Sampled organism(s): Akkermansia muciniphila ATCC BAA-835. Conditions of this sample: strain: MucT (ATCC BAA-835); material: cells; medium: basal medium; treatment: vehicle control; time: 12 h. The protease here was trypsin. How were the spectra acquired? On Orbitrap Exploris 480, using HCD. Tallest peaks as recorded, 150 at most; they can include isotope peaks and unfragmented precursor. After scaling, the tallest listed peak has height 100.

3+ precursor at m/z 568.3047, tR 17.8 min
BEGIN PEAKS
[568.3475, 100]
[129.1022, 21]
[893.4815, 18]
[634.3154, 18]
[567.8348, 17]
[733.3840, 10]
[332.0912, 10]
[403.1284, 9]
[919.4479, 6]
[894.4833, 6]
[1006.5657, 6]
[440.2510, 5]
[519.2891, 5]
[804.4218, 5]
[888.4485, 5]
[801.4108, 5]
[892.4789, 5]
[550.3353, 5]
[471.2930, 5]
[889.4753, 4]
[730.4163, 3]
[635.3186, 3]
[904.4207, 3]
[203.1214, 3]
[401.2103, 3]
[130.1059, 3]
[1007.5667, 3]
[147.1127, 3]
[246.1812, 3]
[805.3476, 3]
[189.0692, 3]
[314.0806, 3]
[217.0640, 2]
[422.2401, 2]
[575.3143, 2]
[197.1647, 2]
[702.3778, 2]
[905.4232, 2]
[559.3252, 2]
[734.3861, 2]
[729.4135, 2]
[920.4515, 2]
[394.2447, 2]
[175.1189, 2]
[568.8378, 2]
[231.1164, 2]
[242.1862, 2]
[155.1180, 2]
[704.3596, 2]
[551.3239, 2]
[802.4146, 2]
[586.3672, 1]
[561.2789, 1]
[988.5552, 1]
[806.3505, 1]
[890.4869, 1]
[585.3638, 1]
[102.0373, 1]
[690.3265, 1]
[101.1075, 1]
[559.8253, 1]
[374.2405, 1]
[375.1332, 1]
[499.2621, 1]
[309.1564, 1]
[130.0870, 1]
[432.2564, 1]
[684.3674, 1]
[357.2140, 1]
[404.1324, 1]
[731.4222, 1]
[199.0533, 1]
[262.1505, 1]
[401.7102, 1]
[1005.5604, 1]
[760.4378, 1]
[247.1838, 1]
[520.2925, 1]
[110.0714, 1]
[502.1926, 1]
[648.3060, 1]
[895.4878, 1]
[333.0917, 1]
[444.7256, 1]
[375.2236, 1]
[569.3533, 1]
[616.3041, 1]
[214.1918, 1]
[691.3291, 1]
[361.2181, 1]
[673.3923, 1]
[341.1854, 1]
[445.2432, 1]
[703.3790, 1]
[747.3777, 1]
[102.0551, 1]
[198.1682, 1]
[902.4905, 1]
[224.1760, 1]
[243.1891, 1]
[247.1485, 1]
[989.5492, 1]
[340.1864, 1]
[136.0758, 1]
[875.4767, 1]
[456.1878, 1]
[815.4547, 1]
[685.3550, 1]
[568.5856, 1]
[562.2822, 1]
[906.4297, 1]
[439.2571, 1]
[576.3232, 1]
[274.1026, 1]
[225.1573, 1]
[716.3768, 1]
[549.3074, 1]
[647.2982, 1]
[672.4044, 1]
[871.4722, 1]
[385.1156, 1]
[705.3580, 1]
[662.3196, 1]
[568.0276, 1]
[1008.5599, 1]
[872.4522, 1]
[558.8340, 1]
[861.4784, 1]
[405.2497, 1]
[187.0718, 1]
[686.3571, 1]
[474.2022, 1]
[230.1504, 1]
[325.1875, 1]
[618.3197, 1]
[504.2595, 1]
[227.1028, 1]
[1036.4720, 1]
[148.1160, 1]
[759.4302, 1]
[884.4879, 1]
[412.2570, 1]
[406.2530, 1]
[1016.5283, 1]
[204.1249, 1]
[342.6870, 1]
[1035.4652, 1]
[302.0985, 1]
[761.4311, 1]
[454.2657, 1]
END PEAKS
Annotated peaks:
- y8+, 888.4485
- y7+, 801.4108
- y7++, 401.2103
- y5+, 575.3143
- b7+, 702.3778
- y1+, 175.1189
- y6+, 704.3596
- y7+ 13C, 802.4146
- imm. K, 101.1075
- b7-H2O+, 684.3674
- y7++ 13C, 401.7102
- y8++, 444.7256
- b7+ 13C, 703.3790
- imm. E, 102.0551
- b9+, 902.4905
- b8+, 815.4547
- b7-NH3+, 685.3550
- y5+ 13C, 576.3232
- y6+ 13C, 705.3580
- b7-NH3+ 13C, 686.3571
- b2+, 230.1504
- b9-H2O+, 884.4879
- b7-H2O++, 342.6870
Proposed peptides: {"TKLGSNTISPEGETIR": "90%"}
PTMs: none
Molecular formula: C71H123N21O27
Backbone bonds with an ion: 7 of 15
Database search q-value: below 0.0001
Protein: DNA topoisomerase (ATP-hydrolyzing) (Amuc_1194, B2URD4)
Taxon: Akkermansia muciniphila
Further peaks fit a co-eluting peptide: KIYGSPIEVK/2 at m/z 567.33, with y1+ 147.1127, b2+ 242.1862, y2+ 246.1812, y3+ 375.2236, b3+ 405.2497, b5+ 549.3074, y5+ 585.3638, y7+ 729.4135, y8+ 892.4789, y9+ 1005.5604